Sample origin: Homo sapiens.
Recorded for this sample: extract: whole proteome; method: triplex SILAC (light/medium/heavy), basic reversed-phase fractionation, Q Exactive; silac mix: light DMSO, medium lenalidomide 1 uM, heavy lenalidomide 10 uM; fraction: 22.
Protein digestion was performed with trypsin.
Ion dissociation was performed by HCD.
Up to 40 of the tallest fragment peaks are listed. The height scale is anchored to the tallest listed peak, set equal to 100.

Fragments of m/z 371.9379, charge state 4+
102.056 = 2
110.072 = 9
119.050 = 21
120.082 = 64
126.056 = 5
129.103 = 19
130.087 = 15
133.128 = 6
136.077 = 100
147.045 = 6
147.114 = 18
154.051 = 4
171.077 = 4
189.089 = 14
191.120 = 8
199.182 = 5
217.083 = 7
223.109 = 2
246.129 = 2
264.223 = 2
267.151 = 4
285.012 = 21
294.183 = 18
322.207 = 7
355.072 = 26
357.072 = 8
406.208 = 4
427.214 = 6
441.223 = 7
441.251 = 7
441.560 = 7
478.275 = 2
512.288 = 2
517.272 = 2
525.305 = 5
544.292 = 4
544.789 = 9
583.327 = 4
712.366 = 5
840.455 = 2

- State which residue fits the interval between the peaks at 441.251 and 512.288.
  The two peaks differ by 71.037; this matches alanine (A), residue mass 71.037.

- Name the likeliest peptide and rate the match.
  1. YSEQHKEAAFFK | 0.99

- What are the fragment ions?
  immonium E = 102.06, immonium H = 110.07, immonium F = 120.08, y1-H2O = 129.10, y1-NH3 = 130.09, immonium Y = 136.08, y1 = 147.11, internal-SE-CO = 189.09, internal-SE = 217.08, a2 = 223.11, y2 = 294.18, y11^3 = 441.22, y3 = 441.25, y11^3 M+1 = 441.56, y4 = 512.29, y9-H2O^2 = 544.29, y9-NH3^2 = 544.79, y5 = 583.33, y6 = 712.37, y7 = 840.46

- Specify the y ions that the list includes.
  y1, y2, y3, y4, y5, y6, y7 and y11.

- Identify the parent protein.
  Armadillo-like helical domain-containing protein 3 (ARMH3, Q5T2E6), residues 646 to 657.

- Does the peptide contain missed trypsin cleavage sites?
  Cleavage did not occur after K6; the total is 1.

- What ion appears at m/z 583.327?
  Identity of m/z 583.327: y5 - the last 5 residues (AAFFK), charge 1+.